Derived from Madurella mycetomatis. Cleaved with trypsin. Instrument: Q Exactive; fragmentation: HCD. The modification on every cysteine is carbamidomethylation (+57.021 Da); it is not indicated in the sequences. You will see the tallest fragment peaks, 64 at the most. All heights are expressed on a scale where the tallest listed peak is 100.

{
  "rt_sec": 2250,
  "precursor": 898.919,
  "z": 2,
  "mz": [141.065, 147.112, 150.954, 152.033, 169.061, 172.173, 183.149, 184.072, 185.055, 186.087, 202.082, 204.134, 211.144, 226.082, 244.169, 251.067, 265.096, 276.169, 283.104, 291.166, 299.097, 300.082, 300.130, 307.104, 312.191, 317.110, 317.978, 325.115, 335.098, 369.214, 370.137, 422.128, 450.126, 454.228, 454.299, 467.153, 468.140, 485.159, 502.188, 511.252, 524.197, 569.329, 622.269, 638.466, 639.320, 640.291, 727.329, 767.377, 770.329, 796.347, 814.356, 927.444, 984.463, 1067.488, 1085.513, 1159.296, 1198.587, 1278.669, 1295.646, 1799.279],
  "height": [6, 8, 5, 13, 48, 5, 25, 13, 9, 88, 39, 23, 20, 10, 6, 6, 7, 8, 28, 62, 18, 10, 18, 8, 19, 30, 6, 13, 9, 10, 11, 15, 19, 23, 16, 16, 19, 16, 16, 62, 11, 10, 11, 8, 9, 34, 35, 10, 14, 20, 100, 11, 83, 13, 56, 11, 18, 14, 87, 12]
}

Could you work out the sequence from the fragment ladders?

In neutral form, the 2+ precursor at m/z 898.919 has a mass of 1795.823 Da.

The y ladder begins at 19.018 (water plus a proton) and is read from the C-terminus:
y1 147.112: +128.094 = K
y2 204.134: +57.022 = G
y3 291.166: +87.032 = S
y4 454.228: +163.062 = Y
y5 511.252: +57.024 = G
y6 640.291: +129.039 = E
y7 727.329: +87.038 = S
y8 814.356: +87.027 = S
y9 927.444: +113.088 = L/I
y10 984.463: +57.019 = G
y11 1085.513: +101.050 = T
y12 1198.587: +113.074 = L/I
y13 1295.646: +97.059 = P
Subtract the last y ion from the whole peptide (MH+): 501.18 = an unassigned stretch

With a proton (1.007) as the starting point, the b ladder from the N-terminus reads:
b2 186.087: +185.080 = a gap (could be A + N, or G + Q, in either order)
b3 300.130: +114.043 = N
b5 502.188: +202.058 = a gap (could be A + M, or D + S, in either order)

So far the sequence reads (185.080 Da)N(202.058 Da)PLTGLSSEGYSGK, with masses in place of the unread parts. Read L as L or I.

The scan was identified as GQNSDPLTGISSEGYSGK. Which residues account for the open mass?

185.080: GQ, 185.080 by calculation
202.058: SD, 202.059 by calculation
Calculated mass 1795.822 Da; observed 1795.823 Da.

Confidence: 99%
Fragment annotation: y1 = 147.112, y2 = 204.134, y3 = 291.166, y4 = 454.228, y5 = 511.252, y6 = 640.291, y7 = 727.329, y8 = 814.356, y9 = 927.444, y10 = 984.463, y11 = 1085.513, y12 = 1198.587, y13 = 1295.646, b2 = 186.087, b3 = 300.130, b5 = 502.188, y11-H2O = 1067.488, y13-H2O²⁺ = 639.320, b2-NH3 = 169.061, b3-NH3 = 283.104, b4-NH3 = 370.137, b5-NH3 = 485.159, b8-NH3 = 796.347, internal PL-CO = 183.149, internal NS-H2O = 184.072, internal NS = 202.082, internal PL = 211.144, internal NSD-H2O = 299.097, internal PLT = 312.191, internal NSD = 317.110, internal PLTG = 369.214, internal PLTGIS = 569.329